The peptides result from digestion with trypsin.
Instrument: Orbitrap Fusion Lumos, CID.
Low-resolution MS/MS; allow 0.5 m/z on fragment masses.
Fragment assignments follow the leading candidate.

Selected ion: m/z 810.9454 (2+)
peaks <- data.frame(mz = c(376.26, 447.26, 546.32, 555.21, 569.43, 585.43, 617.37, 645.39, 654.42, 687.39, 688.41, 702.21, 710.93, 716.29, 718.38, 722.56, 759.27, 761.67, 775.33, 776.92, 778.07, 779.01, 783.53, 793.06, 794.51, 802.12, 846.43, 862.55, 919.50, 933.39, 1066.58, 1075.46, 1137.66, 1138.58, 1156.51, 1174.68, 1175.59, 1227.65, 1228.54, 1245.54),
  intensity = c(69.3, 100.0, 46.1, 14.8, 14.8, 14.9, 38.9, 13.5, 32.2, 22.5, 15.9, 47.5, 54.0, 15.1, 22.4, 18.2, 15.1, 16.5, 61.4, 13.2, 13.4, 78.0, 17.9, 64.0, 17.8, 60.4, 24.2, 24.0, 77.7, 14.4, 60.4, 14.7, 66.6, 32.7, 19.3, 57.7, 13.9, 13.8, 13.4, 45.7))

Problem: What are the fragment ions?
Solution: 376.26 = y1 +K[TMT6plex]; 447.26 = y2 +A; 546.32 = y3 +V; 617.37 = y4 +A; 718.38 = y5 +T; 862.55 = y7 +SG; 919.50 = y8 +G; 1066.58 = y9 +M[Oxidation]; 1137.66 = y10 +A; 569.43 = y10++; 654.42 = y12++ +GI; 710.93 = y13++ +I; 555.21 = b6; 702.21 = b7 +M[Oxidation]; 759.27 = b8 +G; 846.43 = b9 +S; 1075.46 = b12 +GTA; 1174.68 = b13 +V; 1245.54 = b14 +A; 645.39 = y12-H2O++; 1156.51 = b13-H2O; 1227.65 = b14-H2O; 775.33 = y6 or y14++; 802.12 = precursor-H2O++; 1138.58 = y10 13C; 1175.59 = b13 13C; 1228.54 = b14-H2O 13C

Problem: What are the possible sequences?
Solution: {"AEIGIAM[Oxidation]GSGTAVAK[TMT6plex]": "99%"}